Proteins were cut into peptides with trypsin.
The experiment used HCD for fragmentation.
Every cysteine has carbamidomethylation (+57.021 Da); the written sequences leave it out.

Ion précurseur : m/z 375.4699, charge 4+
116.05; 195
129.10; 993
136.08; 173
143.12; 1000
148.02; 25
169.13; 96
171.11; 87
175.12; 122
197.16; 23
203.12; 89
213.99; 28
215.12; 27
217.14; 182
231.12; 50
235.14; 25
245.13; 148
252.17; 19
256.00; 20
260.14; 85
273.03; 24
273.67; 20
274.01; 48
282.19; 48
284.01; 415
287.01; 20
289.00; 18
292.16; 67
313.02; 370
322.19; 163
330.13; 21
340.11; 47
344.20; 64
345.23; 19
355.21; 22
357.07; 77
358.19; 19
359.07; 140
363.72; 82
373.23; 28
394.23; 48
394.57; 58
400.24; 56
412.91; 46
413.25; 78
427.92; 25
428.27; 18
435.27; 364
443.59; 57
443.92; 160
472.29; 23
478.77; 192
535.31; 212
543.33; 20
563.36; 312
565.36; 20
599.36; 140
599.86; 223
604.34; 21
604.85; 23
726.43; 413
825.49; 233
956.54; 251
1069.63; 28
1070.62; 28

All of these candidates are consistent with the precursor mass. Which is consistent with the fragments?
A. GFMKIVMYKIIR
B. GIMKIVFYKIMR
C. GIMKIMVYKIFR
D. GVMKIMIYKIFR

Option C. Totals of matched b and y ions: 1 for A, 9 for B, 17 for C and 7 for D.

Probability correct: 99%
Peak identities:
175.12: y1+
322.19: y2+
435.27: y3+
563.36: y4+
282.19: y4++
726.43: y5+
363.72: y5++
825.49: y6+
413.25: y6++
956.54: y7+
478.77: y7++
1069.63: y8+
535.31: y8++
599.36: y9++
443.59: y10+++
171.11: b2+
543.33: b5+
273.67: y4-NH3++
143.12: a2+
203.12: MV-CO internal
217.14: IM-CO internal
231.12: MV internal
245.13: IM internal
260.14: MK internal
292.16: YK internal
344.20: IMV internal
373.23: IMK internal
472.29: KIMV internal
136.08: Y immonium